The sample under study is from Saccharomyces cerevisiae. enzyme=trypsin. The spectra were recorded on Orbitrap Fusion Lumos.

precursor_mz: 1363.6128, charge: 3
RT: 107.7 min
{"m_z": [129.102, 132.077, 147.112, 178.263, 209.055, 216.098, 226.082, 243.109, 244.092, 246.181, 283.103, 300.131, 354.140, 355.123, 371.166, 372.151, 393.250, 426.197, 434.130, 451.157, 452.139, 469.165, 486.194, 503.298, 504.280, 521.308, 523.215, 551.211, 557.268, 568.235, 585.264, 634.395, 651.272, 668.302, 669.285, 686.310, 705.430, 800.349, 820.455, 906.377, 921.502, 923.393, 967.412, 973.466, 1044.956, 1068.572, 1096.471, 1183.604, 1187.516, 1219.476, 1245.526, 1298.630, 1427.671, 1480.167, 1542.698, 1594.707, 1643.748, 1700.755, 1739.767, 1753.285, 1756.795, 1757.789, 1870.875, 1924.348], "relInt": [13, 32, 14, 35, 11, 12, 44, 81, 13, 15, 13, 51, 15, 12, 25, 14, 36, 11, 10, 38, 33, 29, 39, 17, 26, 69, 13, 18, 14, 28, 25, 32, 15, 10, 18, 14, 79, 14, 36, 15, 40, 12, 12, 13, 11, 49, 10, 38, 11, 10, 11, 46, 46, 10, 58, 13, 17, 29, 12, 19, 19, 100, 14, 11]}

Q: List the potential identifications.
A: NQGADVTNTTQDNGGDKELEMIGGTN(deam)EDDFTDAIQFVK (confidence 0.98)

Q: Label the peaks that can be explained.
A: 129.10 [y1-H2O]; 147.11 [y1]; 216.10 [internal TN]; 226.08 [b2-NH3]; 243.11 [b2]; 244.09 [internal QD]; 246.18 [y2]; 283.10 [b3-NH3]; 300.13 [b3]; 354.14 [b4-NH3]; 371.17 [b4]; 372.15 [internal QGAD]; 393.25 [y3]; 469.17 [b5-NH3]; 486.19 [b5]; 503.30 [y4-H2O]; 504.28 [y4-NH3]; 521.31 [y4]; 557.27 [a6]; 568.24 [b6-NH3]; 585.26 [b6]; 634.40 [y5]; 668.30 [b7-H2O]; 669.29 [b7-NH3]; 686.31 [b7]; 705.43 [y6]; 800.35 [b8]; 820.46 [y7]; 921.50 [y8]; 923.39 [b18^2]; 1068.57 [y9]; 1183.60 [y10]; 1245.53 [b12]; 1298.63 [y11]; 1427.67 [y12]; 1480.17 [y27^2]; 1542.70 [y13]; 1594.71 [y29^2]; 1643.75 [y14]; 1700.76 [y15]; 1739.77 [y16-H2O]; 1757.79 [y16]; 1870.88 [y17]